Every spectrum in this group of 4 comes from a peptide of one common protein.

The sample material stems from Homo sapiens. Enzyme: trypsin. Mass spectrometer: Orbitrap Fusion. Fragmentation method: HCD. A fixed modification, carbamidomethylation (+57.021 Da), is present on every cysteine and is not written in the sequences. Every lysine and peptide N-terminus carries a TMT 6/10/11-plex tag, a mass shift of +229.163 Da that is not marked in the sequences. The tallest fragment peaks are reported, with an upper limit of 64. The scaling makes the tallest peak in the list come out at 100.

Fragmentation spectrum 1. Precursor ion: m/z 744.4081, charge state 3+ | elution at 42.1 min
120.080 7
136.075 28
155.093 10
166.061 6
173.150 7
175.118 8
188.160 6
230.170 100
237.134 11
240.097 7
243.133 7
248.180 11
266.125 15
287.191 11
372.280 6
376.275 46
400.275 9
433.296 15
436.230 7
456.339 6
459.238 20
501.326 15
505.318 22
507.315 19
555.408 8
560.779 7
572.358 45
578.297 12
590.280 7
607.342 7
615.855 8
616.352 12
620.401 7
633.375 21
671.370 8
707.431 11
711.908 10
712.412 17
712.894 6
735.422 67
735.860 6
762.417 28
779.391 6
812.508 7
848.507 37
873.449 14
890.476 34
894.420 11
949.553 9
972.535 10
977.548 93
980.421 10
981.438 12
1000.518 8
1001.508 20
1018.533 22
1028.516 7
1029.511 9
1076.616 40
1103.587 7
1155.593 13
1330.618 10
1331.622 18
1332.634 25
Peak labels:
- 230.170: whole tag
- 977.548: b7
- 735.422: b5
- 376.275: y1
- 572.358: b4
- 1076.616: b8
- 848.507: b6
- 890.476: y5
- 136.075: imm. Y
- 762.417: y4
- 505.318: y2
- 1018.533: y6
- 633.375: y3
- 1001.508: y6-NH3
- 501.326: b3
- 266.125: int(HQ)
- 873.449: y5-NH3
- 1155.593: y7
- 578.297: y7++
- 616.352: y3-NH3
- 287.191: b1
- 237.134: int(VH)
- 707.431: a5
- 400.275: b2
- 949.553: a7
- 671.370: b10++
- 1000.518: y6-H2O
- 607.342: b9++
- 243.133: int(LE)
- 372.280: a2
Candidate sequences:
1) GLTAYLEVHQQEQEK (0.99)

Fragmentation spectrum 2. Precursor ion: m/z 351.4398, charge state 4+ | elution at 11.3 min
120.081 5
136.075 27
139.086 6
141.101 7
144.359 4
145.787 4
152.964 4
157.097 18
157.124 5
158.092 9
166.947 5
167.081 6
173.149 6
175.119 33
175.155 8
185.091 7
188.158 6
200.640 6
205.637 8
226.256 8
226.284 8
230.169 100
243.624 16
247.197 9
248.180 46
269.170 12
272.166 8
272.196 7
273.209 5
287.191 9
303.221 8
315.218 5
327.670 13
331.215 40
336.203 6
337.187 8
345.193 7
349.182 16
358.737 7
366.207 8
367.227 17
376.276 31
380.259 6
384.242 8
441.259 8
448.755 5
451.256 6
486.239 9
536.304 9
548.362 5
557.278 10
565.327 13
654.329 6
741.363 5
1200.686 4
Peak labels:
- 230.169: whole tag
- 331.215: b1
- 175.119: y1
- 243.624: y4++
- 349.182: y3
- 327.670: y6++
- 565.327: b3
- 557.278: y5
- 158.092: y1-NH3
- 486.239: y4
- 366.207: b5-H2O++
- 303.221: a1
- 654.329: y6
- 741.363: y7
Candidate sequences:
1) TPHPSPAHSSR (0.99)

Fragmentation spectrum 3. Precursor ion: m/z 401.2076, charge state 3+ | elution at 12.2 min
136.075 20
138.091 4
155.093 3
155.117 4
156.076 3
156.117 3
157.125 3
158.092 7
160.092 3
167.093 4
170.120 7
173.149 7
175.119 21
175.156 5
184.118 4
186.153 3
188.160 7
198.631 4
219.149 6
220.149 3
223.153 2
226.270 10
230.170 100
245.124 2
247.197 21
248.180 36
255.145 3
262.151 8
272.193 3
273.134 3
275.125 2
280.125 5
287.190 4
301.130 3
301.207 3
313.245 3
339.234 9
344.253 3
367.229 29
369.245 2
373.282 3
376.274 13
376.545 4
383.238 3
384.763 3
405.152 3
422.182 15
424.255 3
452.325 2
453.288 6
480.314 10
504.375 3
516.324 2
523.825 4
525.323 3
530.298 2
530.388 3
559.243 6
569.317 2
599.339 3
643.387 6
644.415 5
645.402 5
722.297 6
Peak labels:
- 230.170: whole tag
- 367.229: b1
- 175.119: y1
- 136.075: imm. Y
- 422.182: y3
- 480.314: b2
- 339.234: a1
- 262.151: y2
- 158.092: y1-NH3
- 559.243: y4
- 722.297: y5
- 280.125: y4++
- 184.118: b1++
- 405.152: y3-NH3
- 245.124: y2-NH3
Candidate sequences:
1) HLYHCSR (0.99)

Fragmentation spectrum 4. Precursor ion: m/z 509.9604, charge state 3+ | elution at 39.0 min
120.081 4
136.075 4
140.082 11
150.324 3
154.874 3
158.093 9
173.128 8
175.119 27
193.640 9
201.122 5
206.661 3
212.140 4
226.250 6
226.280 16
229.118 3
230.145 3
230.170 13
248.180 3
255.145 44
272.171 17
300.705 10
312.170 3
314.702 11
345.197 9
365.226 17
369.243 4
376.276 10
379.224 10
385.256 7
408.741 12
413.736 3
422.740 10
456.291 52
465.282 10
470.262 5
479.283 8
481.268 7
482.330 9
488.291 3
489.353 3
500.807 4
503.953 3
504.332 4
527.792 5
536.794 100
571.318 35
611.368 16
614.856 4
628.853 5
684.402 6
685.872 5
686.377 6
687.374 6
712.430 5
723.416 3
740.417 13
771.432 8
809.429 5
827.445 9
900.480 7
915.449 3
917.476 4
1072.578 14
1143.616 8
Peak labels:
- 536.794: b7++
- 456.291: y4
- 255.145: y2-NH3
- 571.318: y5
- 175.119: y1
- 272.171: y2
- 611.368: b3-NH3
- 1072.578: b7
- 230.170: whole tag
- 740.417: b4-NH3
- 314.702: b3++
- 379.224: b4++
- 422.740: b5++
- 193.640: b1++
- 482.330: b2-NH3
- 827.445: b5-NH3
- 158.093: y1-NH3
- 771.432: y7
- 1143.616: b8
- 479.283: b6++
- 173.128: int(SL-CO)
- 385.256: y3
- 900.480: y8
- 684.402: y6
- 527.792: b7-H2O++
- 628.853: b9++
- 201.122: int(SL)
- 413.736: b5-H2O++
- 229.118: int(LD)
- 503.953: p-H2O+++
Candidate sequences:
1) RLEESLDALPR (0.99)

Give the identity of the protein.
Rho family-interacting cell polarization regulator 1 (RIPOR1, Q6ZS17).

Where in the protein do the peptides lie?
GLTAYLEVHQQEQEK (88-102), TPHPSPAHSSR (728-738), HLYHCSR (906-912), RLEESLDALPR (1201-1211).

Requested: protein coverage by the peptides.
44 of the 1223 residues, or 4%.